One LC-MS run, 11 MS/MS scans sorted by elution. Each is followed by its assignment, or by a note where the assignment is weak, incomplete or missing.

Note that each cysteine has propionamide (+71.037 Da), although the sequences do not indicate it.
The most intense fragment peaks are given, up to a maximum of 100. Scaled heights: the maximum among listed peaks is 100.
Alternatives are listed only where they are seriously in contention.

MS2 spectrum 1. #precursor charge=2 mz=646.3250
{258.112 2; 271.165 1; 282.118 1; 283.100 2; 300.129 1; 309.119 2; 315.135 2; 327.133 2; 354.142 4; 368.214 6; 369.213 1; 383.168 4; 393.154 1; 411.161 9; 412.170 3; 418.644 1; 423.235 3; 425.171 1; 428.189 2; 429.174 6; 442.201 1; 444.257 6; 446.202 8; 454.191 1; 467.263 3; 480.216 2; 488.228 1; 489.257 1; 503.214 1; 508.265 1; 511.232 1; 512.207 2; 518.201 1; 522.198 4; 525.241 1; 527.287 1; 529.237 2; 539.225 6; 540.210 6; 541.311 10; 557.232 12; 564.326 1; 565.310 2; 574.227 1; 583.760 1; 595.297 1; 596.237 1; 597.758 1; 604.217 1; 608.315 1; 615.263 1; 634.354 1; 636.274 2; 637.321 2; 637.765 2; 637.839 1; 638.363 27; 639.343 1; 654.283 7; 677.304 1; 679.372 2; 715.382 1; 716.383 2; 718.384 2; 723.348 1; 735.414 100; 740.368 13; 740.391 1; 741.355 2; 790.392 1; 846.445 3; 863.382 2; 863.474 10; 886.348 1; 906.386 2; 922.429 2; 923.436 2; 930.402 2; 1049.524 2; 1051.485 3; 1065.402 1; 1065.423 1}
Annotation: y7 = 735.414 | y6 = 638.363 | b7 = 557.232 | y5 = 541.311 | y8 = 863.474 | b6-H2O = 411.161 | b8 = 654.283 | y4 = 444.257 | b7-H2O = 539.225 | b7-NH3 = 540.210 | y7²⁺ = 368.214 | b6 = 429.174 | y8-NH3 = 846.445 | y8-H2O²⁺ = 423.235 | prec-H2O²⁺ = 637.321 | b8-H2O = 636.274 | y10 = 1049.524 | y7-NH3 = 718.384 | a7 = 529.237 | b5-H2O = 282.118 | b5 = 300.129
Best match: GGGAGEQPPPPSAR(me) (prob. 0.85); none of these (prob. 0.15)

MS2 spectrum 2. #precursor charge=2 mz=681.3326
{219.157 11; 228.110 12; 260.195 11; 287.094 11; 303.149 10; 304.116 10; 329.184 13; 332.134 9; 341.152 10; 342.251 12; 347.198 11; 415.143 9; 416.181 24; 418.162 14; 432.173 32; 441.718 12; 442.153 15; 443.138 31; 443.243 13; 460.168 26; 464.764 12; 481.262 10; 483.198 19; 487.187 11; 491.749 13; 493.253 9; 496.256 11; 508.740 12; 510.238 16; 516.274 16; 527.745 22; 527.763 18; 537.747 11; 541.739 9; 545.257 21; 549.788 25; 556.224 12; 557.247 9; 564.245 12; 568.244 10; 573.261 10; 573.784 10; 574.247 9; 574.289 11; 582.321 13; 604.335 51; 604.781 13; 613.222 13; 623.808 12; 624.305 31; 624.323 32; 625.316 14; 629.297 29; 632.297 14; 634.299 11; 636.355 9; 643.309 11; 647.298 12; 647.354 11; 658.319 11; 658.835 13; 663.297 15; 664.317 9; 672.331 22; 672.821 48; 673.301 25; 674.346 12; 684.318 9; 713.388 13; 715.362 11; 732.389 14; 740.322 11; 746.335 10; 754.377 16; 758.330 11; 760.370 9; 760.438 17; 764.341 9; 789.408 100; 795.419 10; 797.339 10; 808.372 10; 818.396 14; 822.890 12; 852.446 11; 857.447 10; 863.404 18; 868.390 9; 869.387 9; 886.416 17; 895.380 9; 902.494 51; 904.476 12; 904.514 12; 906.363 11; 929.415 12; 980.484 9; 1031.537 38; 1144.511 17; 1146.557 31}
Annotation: y7 = 789.408 | y5 = 604.335 | y8 = 902.494 | prec-NH3²⁺ = 672.821 | y9 = 1031.537 | a4 = 432.173 | y10 = 1146.557 | b4-NH3 = 443.138 | y11²⁺ = 624.305 | b4 = 460.168 | prec-H2O²⁺ = 672.331 | a5 = 545.257 | b8 = 886.416 | b10 = 1144.511 | y9²⁺ = 516.274 | b4-H2O = 442.153 | y6 = 732.389 | y3-H2O = 329.184 | y8-NH3²⁺ = 443.243 | b5-NH3 = 556.224 | b10-NH3²⁺ = 564.245 | y10²⁺ isotope = 574.289 | b7-H2O = 740.322 | b7 = 758.330 | y3 = 347.198 | y6-NH3 = 715.362 | b5 = 573.261 | y10²⁺ = 573.784 | b8-NH3 = 869.387
Best match: NTDELGQKEEAK (prob. 0.99)

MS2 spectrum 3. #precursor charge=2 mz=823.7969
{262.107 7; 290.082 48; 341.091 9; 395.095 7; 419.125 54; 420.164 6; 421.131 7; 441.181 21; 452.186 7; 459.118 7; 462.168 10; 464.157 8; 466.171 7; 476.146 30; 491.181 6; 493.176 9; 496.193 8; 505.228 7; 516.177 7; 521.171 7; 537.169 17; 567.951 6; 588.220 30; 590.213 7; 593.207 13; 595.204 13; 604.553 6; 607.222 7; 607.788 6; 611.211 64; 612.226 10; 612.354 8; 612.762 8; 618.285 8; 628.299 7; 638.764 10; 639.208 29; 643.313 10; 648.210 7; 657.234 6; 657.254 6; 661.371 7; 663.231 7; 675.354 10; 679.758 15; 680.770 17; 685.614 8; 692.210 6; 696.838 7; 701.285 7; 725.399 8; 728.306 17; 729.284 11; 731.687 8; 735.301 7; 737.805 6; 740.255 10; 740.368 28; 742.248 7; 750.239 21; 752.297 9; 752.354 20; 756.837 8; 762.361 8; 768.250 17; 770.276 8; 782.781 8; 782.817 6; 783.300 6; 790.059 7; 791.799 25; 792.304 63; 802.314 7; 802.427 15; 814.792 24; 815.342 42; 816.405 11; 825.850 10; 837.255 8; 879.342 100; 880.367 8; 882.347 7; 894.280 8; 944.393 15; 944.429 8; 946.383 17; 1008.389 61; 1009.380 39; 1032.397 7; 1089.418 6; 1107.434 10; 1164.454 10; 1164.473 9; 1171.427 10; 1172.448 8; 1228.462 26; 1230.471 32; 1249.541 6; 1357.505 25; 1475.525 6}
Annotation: y7 = 879.342 | a5 = 611.211 | y6 = 792.304 | y8 = 1008.389 | b3 = 419.125 | b2 = 290.082 | y7-CH4SO = 815.342 | y4 = 588.220 | b4 = 476.146 | b5 = 639.208 | y10 = 1228.462 | prec-CH4SO²⁺ = 791.799 | y11 = 1357.505 | prec-H2O²⁺ = 814.792 | y3 = 441.181 | b6-H2O = 750.239 | b6 = 768.250 | y6-CH4SO = 728.306 | a6 = 740.255 | y9 = 1171.427 | y10-CH4SO = 1164.473 | b8-H2O = 894.280 | y5 = 735.301
Best match: CDEGYESGFM(ox)MM(diox)K (prob. 0.45); CDEGYESGFM(ox)M(diox)MK (prob. 0.40); CDEGYESGFMM(diox)M(ox)K (prob. 0.05)
The doubt is over which residue is modified.

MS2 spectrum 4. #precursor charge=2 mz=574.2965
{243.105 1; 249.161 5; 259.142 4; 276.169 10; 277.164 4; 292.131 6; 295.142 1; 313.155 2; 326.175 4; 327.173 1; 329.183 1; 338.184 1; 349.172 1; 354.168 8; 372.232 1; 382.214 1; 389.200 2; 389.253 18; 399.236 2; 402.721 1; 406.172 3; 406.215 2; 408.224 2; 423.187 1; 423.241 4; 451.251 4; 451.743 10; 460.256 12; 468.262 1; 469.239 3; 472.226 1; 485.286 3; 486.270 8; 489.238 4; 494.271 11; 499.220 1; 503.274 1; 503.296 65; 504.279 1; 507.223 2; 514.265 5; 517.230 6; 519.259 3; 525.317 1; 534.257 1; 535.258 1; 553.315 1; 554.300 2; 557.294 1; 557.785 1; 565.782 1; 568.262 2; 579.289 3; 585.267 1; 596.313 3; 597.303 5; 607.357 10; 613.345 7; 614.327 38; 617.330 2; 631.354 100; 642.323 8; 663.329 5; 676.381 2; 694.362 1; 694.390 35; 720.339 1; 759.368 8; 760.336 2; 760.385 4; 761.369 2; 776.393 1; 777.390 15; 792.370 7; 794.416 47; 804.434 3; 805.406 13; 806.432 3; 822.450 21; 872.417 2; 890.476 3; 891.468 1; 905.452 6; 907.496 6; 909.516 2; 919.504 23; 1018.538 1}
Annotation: y5 = 631.354 | y4 = 503.296 | y6 = 794.416 | y5-NH3 = 614.327 | y3 = 389.253 | y6-NH3 = 777.390 | y2 = 276.169 | y4-NH3 = 486.270 | b3 = 354.168 | y5-H2O = 613.345 | y7 = 907.496 | int(YQ) = 292.131 | b4 = 517.230 | y2-NH3 = 259.142 | a3 = 326.175 | a4 = 489.238 | y4-H2O = 485.286 | int(YQN) = 406.172 | y7-NH3 = 890.476 | int(LYQN) = 519.259 | y6-NH3²⁺ = 389.200 | b7 = 872.417 | int(NLT) = 329.183 | prec-NH3²⁺ = 565.782 | b4-H2O = 499.220 | y8 = 1018.538
Best match: EE(-h2o)LYQNLTR (prob. 0.50); E(-h2o)ELYQNLTR (prob. 0.35)
The doubt is over which residue is modified.

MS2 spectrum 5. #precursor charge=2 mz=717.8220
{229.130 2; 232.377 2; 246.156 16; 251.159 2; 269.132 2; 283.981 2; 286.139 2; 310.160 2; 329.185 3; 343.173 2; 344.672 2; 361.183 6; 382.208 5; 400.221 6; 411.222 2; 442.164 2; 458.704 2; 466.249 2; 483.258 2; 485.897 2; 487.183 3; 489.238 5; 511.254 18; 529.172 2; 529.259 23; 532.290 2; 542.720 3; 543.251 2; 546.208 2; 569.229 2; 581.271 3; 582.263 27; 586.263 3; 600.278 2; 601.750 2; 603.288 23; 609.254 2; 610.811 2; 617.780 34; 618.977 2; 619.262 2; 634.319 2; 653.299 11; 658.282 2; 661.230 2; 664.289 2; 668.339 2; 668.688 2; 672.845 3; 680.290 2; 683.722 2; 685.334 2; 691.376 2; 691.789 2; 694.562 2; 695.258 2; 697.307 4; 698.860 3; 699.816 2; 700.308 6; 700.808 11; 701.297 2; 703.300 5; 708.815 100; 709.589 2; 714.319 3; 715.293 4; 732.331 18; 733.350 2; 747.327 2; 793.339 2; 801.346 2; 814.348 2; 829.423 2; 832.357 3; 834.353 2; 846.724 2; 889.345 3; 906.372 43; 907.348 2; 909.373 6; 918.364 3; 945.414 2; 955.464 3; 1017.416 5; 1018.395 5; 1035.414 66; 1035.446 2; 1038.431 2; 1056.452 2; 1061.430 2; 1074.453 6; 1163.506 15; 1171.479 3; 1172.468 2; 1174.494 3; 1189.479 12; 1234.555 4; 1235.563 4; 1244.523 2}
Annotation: prec-H2O²⁺ = 708.815 | y8 = 1035.414 | y7 = 906.372 | y10²⁺ = 617.780 | y9²⁺ = 582.263 | b5 = 529.259 | y5 = 603.288 | b5-H2O = 511.254 | y6 = 732.331 | y2 = 246.156 | y9 = 1163.506 | b10 = 1189.479 | y11²⁺ = 653.299 | b4 = 400.221 | y3 = 361.183 | b9 = 1074.453 | b6 = 703.300 | b4-H2O = 382.208 | y8-H2O = 1017.416 | y8-NH3 = 1018.395 | y4 = 489.238 | y6-NH3 = 715.293 | y10 isotope = 1235.563 | y10 = 1234.555 | b10-H2O = 1171.479 | y7-NH3 = 889.345 | int(AKE) = 329.185 | b7 = 832.357 | y5-NH3 = 586.263 | y6-H2O = 714.319 | y10-NH3²⁺ = 609.254 | y2-NH3 = 229.130 | b9-H2O = 1056.452 | b7-H2O = 814.348 | y3-H2O = 343.173 | b10-NH3 = 1172.468
Best match: EAAKECENQDAR (prob. 0.99)

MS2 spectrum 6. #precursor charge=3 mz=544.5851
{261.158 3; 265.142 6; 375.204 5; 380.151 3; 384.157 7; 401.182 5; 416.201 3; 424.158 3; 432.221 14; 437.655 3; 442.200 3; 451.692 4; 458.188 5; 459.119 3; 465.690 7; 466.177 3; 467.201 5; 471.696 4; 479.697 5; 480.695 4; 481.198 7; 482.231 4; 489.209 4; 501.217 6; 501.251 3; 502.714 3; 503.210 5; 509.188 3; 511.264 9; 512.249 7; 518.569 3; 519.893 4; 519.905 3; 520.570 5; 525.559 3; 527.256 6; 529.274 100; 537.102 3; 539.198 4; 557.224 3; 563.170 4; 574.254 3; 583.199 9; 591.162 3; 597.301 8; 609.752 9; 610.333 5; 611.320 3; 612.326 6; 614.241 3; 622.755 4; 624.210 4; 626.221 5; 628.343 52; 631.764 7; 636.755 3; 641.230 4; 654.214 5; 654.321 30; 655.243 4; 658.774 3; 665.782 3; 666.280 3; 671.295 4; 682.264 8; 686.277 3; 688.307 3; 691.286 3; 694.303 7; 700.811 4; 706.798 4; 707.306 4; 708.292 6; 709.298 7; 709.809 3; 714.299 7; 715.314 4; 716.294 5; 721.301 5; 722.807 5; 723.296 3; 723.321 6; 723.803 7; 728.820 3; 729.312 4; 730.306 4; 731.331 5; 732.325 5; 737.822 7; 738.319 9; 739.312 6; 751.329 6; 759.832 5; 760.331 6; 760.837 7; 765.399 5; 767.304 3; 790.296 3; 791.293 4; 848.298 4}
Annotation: y6 = 529.274 | y7 = 628.343 | y5 = 432.221 | y6-NH3 = 512.249 | y15²⁺ 2nd isotope = 760.837 | y15-NH3²⁺ = 751.329 | y6²⁺ = 265.142 | y15²⁺ isotope = 760.331 | y8 = 765.399 | y15²⁺ = 759.832 | y14-NH3²⁺ = 722.807 | y4 = 375.204 | y14²⁺ = 731.331 | y12-NH3²⁺ = 622.755 | y7-NH3 = 611.320 | y2 = 261.158 | b9²⁺ = 502.714
Best match: IGSLDNITHVPGGGNK + an iron(III) ion in place of three protons (+52.911 Da) (site open) (prob. 0.90)

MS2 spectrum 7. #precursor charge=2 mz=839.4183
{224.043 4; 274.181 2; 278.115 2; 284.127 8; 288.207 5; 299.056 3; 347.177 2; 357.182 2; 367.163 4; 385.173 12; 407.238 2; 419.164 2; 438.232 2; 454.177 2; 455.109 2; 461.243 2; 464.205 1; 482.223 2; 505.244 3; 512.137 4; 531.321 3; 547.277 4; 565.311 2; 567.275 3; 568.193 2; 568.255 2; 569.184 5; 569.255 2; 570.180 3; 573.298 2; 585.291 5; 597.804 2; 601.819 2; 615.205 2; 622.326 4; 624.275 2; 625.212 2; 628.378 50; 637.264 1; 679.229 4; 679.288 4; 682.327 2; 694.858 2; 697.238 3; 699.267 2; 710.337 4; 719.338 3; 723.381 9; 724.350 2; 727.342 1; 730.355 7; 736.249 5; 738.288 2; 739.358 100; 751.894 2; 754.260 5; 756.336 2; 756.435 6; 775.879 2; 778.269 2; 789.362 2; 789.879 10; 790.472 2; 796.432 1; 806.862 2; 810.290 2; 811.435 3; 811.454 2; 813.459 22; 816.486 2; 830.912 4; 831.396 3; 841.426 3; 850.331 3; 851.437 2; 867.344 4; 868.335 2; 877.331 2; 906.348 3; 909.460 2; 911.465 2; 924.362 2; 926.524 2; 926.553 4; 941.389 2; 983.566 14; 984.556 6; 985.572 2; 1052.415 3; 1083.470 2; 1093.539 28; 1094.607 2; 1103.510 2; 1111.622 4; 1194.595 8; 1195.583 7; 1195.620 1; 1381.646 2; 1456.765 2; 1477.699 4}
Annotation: y14²⁺ = 739.358 | y10 = 1093.539 | int(TPGE) = 385.173 | y15²⁺ = 789.879 | y7 = 723.381 | y11 = 1194.595 | int(PGE) = 284.127 | y14-H2O²⁺ = 730.355 | b6 = 585.291 | y6 = 622.326 | y10²⁺ = 547.277 | y14 = 1477.699 | prec-NH3²⁺ = 830.912 | b6-H2O = 567.275 | y5 = 565.311 | int(PGETP) = 482.223 | y11²⁺ = 597.804 | int(PGETPS) = 569.255 | y4-NH3 = 461.243 | y8 = 909.460
Best match: VTPGETPSWTGSGFVR (prob. 0.99)

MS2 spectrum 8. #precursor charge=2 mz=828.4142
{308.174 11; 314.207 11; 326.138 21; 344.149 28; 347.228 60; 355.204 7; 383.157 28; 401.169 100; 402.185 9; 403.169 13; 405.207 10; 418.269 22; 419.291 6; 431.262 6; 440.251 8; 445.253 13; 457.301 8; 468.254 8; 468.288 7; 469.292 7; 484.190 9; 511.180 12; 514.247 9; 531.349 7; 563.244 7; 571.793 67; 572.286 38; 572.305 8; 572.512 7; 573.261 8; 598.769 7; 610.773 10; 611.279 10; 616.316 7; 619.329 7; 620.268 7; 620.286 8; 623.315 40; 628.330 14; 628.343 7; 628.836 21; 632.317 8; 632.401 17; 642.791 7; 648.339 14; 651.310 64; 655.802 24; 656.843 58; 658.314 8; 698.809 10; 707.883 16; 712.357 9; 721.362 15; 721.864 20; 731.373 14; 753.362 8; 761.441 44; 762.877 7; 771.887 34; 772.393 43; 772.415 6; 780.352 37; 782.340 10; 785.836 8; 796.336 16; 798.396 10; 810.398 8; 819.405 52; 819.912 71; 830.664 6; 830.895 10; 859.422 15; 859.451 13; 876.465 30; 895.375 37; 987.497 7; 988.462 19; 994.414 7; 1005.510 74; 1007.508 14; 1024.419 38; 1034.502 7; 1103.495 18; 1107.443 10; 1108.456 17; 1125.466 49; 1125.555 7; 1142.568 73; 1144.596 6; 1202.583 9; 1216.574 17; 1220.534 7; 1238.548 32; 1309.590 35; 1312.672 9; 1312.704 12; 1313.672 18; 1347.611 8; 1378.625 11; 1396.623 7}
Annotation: none made
Best match: unassigned

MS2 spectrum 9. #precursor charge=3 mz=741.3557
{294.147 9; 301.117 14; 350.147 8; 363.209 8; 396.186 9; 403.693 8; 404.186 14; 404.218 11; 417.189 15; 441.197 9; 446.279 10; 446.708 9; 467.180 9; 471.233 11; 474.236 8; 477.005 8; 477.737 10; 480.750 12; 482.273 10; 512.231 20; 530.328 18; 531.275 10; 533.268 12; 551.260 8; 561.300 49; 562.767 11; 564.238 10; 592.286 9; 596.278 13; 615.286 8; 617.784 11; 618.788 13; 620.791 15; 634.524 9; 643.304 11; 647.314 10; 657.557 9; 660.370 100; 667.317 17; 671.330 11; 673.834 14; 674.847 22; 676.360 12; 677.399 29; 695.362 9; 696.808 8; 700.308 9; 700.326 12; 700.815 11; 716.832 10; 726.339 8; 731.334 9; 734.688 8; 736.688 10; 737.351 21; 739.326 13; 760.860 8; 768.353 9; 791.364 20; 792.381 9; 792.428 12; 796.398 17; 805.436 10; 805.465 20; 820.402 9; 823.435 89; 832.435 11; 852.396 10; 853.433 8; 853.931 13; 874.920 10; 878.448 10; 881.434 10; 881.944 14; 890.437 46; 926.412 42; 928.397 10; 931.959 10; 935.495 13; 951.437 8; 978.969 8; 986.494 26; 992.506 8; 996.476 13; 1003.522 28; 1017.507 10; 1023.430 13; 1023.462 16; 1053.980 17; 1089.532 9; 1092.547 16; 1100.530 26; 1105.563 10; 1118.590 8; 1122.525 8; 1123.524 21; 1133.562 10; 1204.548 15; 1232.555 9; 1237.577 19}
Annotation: y6 = 660.370 | y7 = 823.435 | y5 = 561.300 | b9 = 926.412 | y9 = 1100.530 | y8 = 986.494 | b10²⁺ = 512.231 | b6 = 667.317 | b10 = 1023.462 | b12²⁺ = 618.788 | b13²⁺ = 700.326 | y4 = 446.279 | b11 = 1122.525 | y13-NH3²⁺ = 726.339 | int(PVNY) = 474.236
Best match: DGLMIHSGDPVNYYVDTAVR (prob. 0.90)

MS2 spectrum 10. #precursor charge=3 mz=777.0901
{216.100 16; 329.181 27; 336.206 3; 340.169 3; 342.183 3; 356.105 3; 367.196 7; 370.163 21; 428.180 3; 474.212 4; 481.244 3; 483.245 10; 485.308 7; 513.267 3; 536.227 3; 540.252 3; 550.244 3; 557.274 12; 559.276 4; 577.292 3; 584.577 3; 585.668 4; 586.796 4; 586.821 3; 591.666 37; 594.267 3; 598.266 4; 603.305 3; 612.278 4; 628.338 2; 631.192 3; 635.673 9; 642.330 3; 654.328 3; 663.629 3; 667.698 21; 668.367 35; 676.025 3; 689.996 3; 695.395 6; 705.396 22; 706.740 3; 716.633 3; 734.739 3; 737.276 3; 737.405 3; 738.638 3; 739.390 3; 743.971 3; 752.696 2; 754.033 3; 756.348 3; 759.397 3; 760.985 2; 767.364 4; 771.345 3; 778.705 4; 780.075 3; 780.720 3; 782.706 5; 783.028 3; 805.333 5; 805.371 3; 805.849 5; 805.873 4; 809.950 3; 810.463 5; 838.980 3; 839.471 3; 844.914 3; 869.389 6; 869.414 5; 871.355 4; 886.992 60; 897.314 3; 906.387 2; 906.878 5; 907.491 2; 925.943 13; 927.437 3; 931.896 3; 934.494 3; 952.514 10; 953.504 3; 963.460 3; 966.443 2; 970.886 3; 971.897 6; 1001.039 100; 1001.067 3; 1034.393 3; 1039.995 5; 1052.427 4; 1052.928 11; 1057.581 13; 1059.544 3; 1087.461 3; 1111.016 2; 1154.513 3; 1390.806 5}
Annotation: y19²⁺ = 1001.039 | y17²⁺ = 886.992 | b3 = 329.181 | y19³⁺ = 667.698 | b2 = 216.100 | y20²⁺ = 1057.581 | b5 = 557.274 | y18²⁺ = 952.514 | y4 = 485.308 | y12²⁺ = 695.395 | b9 = 869.414 | y7 = 839.471 | y15²⁺ = 809.950 | b5-NH3 = 540.252 | int(LPM) = 342.183 | b6 = 654.328
Best match: SQLPMPGGTAPSPLRPWAPQIK (prob. 0.90)

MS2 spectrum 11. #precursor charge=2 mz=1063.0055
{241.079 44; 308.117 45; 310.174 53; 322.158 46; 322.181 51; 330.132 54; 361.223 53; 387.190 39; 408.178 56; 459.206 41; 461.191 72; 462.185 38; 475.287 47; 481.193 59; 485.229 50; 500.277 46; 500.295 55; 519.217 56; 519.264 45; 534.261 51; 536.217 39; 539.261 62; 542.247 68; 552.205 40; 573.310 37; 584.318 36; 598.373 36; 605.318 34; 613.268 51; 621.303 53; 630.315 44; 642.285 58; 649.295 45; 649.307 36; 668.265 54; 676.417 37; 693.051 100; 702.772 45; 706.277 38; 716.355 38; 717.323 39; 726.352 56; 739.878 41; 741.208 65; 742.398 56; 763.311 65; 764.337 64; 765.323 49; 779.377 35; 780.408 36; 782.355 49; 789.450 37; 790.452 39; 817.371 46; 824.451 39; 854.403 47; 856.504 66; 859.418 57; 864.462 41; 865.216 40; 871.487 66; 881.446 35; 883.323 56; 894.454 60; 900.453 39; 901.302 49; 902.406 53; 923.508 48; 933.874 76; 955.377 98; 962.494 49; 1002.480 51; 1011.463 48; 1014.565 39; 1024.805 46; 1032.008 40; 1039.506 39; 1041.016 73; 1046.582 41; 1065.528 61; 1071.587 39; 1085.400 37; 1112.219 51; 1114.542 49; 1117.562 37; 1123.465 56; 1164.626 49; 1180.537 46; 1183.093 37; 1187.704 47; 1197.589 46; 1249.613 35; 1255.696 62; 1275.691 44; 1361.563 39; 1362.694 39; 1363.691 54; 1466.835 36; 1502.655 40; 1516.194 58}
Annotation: none made
Best match: not identified

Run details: This one is from Homo sapiens. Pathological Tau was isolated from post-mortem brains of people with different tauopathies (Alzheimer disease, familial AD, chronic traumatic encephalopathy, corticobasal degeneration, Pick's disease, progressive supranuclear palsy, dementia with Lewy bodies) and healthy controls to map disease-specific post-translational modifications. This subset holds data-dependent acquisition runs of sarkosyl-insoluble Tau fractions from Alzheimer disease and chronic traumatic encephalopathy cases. Sample conditions: material: cerebral cortex; clinical group: Alzheimer disease; extract: sarkosyl-insoluble fraction. Proteins were subjected to digestion with trypsin. Data acquired on timsTOF Pro.